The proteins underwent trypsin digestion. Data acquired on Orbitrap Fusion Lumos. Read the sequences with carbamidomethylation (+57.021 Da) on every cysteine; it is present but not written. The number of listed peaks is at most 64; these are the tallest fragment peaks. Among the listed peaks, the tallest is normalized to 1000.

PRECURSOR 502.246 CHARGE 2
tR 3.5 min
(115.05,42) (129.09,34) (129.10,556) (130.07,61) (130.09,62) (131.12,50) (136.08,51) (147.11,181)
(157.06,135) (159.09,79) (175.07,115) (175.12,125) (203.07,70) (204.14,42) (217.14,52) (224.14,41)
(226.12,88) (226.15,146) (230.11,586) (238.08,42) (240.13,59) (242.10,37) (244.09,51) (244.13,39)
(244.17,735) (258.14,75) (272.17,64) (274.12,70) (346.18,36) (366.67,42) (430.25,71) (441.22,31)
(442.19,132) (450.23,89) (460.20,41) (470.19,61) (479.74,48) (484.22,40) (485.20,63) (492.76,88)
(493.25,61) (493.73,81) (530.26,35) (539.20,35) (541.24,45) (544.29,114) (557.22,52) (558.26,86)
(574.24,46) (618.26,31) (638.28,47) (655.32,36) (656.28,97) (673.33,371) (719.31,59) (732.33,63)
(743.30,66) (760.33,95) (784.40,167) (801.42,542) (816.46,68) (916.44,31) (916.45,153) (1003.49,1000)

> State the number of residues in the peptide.
Length: 8 residues.

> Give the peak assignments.
| m/z | ion |
|---|---|
| 129.10 | y1-H2O+ |
| 130.09 | y1-NH3+ |
| 147.11 | y1+ |
| 159.09 | W immonium |
| 175.07 | a2+ |
| 203.07 | b2+ |
| 226.15 | y2-H2O+ |
| 240.13 | internal KE-H2O |
| 244.09 | internal EN |
| 244.17 | y2+ |
| 258.14 | internal KE |
| 430.25 | y3+ |
| 442.19 | b4-H2O+ |
| 460.20 | b4+ |
| 493.73 | prec-NH3++ |
| 544.29 | y4+ |
| 557.22 | b5-NH3+ |
| 558.26 | internal KENW |
| 574.24 | b5+ |
| 655.32 | y5-H2O+ |
| 673.33 | y5+ |
| 732.33 | a6+ |
| 743.30 | b6-NH3+ |
| 760.33 | b6+ |
| 784.40 | y6-NH3+ |
| 801.42 | y6+ |
| 916.45 | y7+ |

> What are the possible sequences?
SDKENWPK, firm, 99%

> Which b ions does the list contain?
b2, b4, b5 and b6.